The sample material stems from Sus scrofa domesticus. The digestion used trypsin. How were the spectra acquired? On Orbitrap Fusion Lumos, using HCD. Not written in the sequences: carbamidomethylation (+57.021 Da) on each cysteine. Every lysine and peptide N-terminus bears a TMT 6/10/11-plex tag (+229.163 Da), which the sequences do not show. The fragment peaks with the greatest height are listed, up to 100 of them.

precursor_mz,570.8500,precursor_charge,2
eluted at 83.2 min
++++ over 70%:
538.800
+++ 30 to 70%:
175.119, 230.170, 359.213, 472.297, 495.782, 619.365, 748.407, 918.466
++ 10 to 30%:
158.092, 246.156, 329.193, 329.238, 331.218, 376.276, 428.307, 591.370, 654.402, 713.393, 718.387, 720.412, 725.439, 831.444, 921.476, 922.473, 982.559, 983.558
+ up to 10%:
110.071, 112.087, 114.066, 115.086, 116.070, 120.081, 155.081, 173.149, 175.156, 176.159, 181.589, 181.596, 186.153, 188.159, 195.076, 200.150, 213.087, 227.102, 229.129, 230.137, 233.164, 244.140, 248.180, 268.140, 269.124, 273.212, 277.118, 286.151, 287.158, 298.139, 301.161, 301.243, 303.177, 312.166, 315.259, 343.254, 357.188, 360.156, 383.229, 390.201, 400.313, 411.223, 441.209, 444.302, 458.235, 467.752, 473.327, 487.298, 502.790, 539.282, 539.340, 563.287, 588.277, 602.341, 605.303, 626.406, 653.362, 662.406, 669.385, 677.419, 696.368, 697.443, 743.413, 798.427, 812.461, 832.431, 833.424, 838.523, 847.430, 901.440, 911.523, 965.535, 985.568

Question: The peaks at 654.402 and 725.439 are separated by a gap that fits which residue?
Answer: Observed difference: 71.037. Matching residue: alanine (A). Residue mass: 71.037.

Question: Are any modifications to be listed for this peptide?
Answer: Negative.

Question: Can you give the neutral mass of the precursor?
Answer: It comes to 1139.685 Da, via (m/z − 1.00728) × 2.

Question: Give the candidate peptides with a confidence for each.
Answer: VVPEALQR (near certain, 99%)

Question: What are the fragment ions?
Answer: 112.09 is imm R-NH3, 158.09 is y1-NH3, 175.12 is y1, 230.17 is tag ion, 286.15 is y2-NH3, 301.24 is a1, 303.18 is y2, 329.24 is b1, 400.31 is a2, 428.31 is b2, 487.30 is y4, 626.41 is a4, 654.40 is b4, 696.37 is y6-NH3, 697.44 is a5, 713.39 is y6, 725.44 is b5, 812.46 is y7, 838.52 is b6

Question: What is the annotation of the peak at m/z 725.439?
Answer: The ion b5 gives the peak at m/z 725.439; it corresponds to the first 5 residues (VVPEA), charge 1+.

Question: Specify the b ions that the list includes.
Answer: b1, b2, b4, b5 and b6.

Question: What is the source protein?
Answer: [F-actin]-monooxygenase MICAL1 (MICAL1, A0A8D0KH97), residues 325 to 332; it is shared, with other genes numbering 2.

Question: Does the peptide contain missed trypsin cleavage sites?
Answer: No site was missed.